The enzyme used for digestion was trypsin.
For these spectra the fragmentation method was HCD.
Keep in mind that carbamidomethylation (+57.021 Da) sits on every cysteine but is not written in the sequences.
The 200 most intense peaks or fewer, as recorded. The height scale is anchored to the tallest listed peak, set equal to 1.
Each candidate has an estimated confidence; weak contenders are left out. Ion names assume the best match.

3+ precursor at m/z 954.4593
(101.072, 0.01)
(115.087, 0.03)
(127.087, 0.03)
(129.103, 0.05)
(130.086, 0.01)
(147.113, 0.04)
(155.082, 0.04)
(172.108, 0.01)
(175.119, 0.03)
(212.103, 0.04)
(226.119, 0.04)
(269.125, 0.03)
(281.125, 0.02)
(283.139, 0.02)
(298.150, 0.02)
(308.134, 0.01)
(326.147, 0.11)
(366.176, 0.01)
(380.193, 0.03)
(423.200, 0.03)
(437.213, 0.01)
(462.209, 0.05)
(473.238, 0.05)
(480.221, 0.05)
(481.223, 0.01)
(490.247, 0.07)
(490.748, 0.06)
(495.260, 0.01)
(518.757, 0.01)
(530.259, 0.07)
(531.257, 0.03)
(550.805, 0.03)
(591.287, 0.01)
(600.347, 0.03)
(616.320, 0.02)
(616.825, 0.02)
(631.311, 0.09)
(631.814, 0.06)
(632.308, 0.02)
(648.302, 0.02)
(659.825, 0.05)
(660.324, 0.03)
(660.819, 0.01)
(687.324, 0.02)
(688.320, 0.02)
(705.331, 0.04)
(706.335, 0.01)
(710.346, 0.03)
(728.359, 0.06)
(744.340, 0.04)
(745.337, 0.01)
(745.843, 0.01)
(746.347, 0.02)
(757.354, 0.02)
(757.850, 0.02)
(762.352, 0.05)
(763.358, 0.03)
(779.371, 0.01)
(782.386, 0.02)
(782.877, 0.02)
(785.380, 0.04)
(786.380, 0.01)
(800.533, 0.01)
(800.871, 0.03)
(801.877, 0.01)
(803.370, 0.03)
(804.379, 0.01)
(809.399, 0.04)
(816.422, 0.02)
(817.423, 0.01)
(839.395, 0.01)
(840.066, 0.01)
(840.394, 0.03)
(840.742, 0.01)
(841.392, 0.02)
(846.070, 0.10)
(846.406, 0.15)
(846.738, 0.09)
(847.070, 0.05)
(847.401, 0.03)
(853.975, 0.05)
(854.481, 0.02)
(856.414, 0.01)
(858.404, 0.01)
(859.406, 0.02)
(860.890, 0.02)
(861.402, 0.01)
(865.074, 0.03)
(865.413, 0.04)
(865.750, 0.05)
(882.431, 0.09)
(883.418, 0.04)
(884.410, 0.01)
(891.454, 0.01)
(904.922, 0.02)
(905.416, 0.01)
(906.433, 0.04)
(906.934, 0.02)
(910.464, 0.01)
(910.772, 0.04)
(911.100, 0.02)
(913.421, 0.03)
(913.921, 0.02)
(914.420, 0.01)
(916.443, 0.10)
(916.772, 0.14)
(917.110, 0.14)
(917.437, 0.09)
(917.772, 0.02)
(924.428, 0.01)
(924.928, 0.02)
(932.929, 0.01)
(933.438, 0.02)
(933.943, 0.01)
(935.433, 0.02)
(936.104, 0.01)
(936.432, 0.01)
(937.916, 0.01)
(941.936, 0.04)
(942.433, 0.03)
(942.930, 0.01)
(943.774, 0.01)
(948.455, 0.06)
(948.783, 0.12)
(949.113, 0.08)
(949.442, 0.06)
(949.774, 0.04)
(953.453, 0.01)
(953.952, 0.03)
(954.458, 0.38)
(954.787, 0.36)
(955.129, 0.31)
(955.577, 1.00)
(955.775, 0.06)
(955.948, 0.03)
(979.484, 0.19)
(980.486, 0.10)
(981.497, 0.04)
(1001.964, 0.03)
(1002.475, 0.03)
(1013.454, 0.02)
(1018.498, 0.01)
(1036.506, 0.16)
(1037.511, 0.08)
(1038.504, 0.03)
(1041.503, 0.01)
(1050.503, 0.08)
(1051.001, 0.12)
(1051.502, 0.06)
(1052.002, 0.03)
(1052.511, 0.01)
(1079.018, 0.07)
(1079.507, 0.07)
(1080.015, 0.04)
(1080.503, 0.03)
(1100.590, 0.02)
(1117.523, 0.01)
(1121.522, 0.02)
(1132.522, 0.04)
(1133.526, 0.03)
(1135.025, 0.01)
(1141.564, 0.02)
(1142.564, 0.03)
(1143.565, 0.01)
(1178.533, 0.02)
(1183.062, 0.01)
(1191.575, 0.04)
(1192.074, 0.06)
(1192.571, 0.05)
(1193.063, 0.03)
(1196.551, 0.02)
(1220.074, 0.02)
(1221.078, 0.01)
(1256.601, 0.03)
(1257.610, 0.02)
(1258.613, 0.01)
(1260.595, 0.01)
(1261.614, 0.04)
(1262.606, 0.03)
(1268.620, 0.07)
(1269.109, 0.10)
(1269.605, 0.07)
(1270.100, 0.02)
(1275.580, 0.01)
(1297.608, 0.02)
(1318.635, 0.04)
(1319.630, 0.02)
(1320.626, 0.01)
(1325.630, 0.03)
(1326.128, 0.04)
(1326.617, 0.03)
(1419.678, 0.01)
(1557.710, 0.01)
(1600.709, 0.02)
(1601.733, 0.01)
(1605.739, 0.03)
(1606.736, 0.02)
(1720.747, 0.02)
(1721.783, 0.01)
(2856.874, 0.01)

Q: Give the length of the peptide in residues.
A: 33 residues in total.

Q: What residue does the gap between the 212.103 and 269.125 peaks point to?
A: Measured gap 57.022 versus residue mass 57.021: a match to glycine (G).

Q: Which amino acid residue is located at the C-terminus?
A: Lysine, i.e. K.

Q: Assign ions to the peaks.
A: 147.11 -> y1 +K, 473.24 -> y5, 530.26 -> y6 +G, 631.31 -> y7 +T, 728.36 -> y8 +P, 785.38 -> y9 +G, 882.43 -> y10 +P, 979.48 -> y11 +P, 490.25 -> y11++, 1036.51 -> y12 +G, 518.76 -> y12++, 1261.61 -> y14 +PQ, 1318.64 -> y15 +G, 659.83 -> y15++, 1419.68 -> y16 +T, 710.35 -> y16++, 1605.74 -> y18 +GE, 803.37 -> y18++, 860.89 -> y19++ +N[Deamidated], 924.93 -> y20++ +K, 1001.96 -> y22++ +PG, 1050.50 -> y23++ +P, 1079.02 -> y24++ +G, 1191.58 -> y26++ +PQ, 1220.07 -> y27++ +G, 1268.62 -> y28++ +P, 1325.63 -> y30++ +GG, 916.44 -> y31+++ +P, 212.10 -> b3 +GGP, 269.13 -> b4 +G, 326.15 -> b5 +G, 423.20 -> b6 +P, 480.22 -> b7 +G, 705.33 -> b9 +PQ, 762.35 -> b10 +G, 859.41 -> b11 +P, 1141.56 -> b14 +PGK, 1256.60 -> b15 +N[Deamidated], 800.87 -> b19++, 913.42 -> b21++ +PQ, 941.94 -> b22++ +G, 129.10 -> y1-H2O, 130.09 -> y1-NH3, 1018.50 -> y12-H2O, 1041.50 -> y23-H2O++, 1183.06 -> y26-NH3++, 308.13 -> b5-H2O, 462.21 -> b7-H2O, 687.32 -> b9-H2O, 744.34 -> b10-H2O, 648.30 -> b16-H2O++, 840.39 -> b20-H2O++, 904.92 -> b21-NH3++, 932.93 -> b22-H2O++, 933.44 -> b22-NH3++, 298.15 -> a5, 948.46 -> precursor-H2O+++, 948.78 -> precursor-NH3+++, 954.46 -> precursor+++, 127.09 -> internal-GP-CO, 155.08 -> internal-GP, 226.12 -> internal-PQ, 283.14 -> internal-GPQ, 366.18 -> internal-PGGPG, 380.19 -> internal-PGPQ, 437.21 -> internal-PGPQG, 495.26 -> internal-PPGKN[Deamidated], 101.07 -> imm(Q), 481.22 -> b7 isotope, 490.75 -> y11++ isotope, 660.32 -> y15++ isotope, 660.82 -> y15++ 2nd isotope, 706.34 -> b9 isotope, 745.34 -> b10-H2O isotope, 763.36 -> b10 isotope, 786.38 -> y9 isotope, 905.42 -> b21-NH3++ isotope, 913.92 -> b21++ isotope, 914.42 -> b21++ 2nd isotope, 916.77 -> y31+++ isotope, 917.11 -> y31+++ 2nd isotope, 917.44 -> y31+++ 3rd isotope, 933.94 -> b22-NH3++ isotope, 942.43 -> b22++ isotope, 942.93 -> b22++ 2nd isotope, 949.11 -> precursor-NH3+++ isotope, 949.44 -> precursor-NH3+++ 2nd isotope, 949.77 -> precursor-NH3+++ 3rd isotope, 954.79 -> precursor+++ isotope, 955.13 -> precursor+++ 2nd isotope, 980.49 -> y11 isotope, 981.50 -> y11 2nd isotope, 1037.51 -> y12 isotope, 1051.00 -> y23++ isotope, 1051.50 -> y23++ 2nd isotope, 1052.00 -> y23++ 3rd isotope, 1142.56 -> b14 isotope, 1143.57 -> b14 2nd isotope, 1192.07 -> y26++ isotope, 1192.57 -> y26++ 2nd isotope, 1193.06 -> y26++ 3rd isotope, 1257.61 -> b15 isotope, 1258.61 -> b15 2nd isotope, 1319.63 -> y15 isotope, 1320.63 -> y15 2nd isotope, 1326.13 -> y30++ isotope, 1606.74 -> y18 isotope

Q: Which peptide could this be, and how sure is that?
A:
1. GGPGGPGPQGPPGKN[Deamidated]GETGPQGPPGPTGPGGDK (0.99)